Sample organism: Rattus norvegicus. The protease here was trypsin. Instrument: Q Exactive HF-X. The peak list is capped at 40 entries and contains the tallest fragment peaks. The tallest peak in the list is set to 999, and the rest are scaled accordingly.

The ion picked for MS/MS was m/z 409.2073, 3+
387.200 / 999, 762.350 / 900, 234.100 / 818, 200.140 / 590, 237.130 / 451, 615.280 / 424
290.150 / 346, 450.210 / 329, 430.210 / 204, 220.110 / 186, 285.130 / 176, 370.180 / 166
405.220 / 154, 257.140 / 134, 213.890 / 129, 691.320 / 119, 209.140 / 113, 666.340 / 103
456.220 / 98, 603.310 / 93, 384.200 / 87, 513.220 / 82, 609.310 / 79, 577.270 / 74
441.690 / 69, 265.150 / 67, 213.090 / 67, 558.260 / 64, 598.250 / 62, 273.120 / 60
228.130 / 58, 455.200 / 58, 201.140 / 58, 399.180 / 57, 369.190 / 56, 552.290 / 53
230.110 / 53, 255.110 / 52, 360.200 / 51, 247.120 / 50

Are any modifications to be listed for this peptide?
No.

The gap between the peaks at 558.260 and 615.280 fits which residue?
That is a gap of 57.020, so it matches glycine (G) (residue mass 57.021).

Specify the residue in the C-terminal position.
Arginine [R].

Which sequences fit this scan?
NIVHFGGNPDR
Chance of being right: 99%

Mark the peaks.
a2 200.140, b2 228.130, y2-NH3 273.120, y2 290.150, y3-H2O 369.190, int VHF 384.200, y3 387.200, y8-NH3++ 441.690, y8++ 450.210, y5 558.260, y6-NH3 598.250, y6 615.280, y7 762.350

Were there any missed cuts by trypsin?
No site was missed.